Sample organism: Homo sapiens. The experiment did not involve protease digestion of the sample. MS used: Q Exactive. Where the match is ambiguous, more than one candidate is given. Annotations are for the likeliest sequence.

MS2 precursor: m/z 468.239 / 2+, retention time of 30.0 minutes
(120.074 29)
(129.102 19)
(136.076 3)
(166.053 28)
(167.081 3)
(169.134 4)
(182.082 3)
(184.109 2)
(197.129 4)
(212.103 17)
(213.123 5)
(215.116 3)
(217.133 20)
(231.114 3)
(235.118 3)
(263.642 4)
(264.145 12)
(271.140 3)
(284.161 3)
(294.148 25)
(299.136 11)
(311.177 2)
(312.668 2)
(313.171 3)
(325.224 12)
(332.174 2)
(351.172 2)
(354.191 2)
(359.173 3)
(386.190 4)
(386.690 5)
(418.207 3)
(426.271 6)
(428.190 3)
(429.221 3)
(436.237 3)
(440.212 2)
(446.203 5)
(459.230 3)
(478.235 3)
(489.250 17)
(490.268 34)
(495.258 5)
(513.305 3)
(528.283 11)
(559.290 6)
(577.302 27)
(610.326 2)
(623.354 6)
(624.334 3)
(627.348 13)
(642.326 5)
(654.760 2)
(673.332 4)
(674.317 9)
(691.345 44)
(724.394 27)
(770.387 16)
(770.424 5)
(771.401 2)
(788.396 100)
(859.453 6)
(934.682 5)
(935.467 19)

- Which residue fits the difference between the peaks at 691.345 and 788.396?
  A difference of 97.051 is observed; it matches proline (P), residue mass 97.053.

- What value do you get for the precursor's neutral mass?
  The neutral mass is 934.463 Da, from (m/z − 1.00728) × 2.

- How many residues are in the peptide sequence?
  8 amino acid residues.

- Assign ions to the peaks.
  166.053 y1, 294.148 y2, 490.268 y4, 577.302 y5, 691.345 y6, 788.396 y7, 359.173 b3, 446.203 b4, 642.326 b6, 770.424 b7, 426.271 y4-CH4SO, 513.305 y5-CH4SO, 559.290 y5-H2O, 627.348 y6-CH4SO, 673.332 y6-H2O, 674.317 y6-NH3, 724.394 y7-CH4SO, 770.387 y7-H2O, 386.190 y7-NH3 2+, 428.190 b4-H2O, 217.133 a2, 418.207 a4, 436.237 prec-CH4SO 2+, 459.230 prec-H2O 2+, 935.467 prec, 169.134 int. PV-CO, 184.109 int. PN-CO, 197.129 int. PV, 212.103 int. PN, 284.161 int. SPV, 299.136 int. PNS, 325.224 int. PVK, 495.258 int. PNSPV, 623.354 int. PNSPVK

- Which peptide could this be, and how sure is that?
  FPNSPVKM(+15.99) (confident)

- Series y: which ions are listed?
  y1, y2, y4, y5, y6 and y7.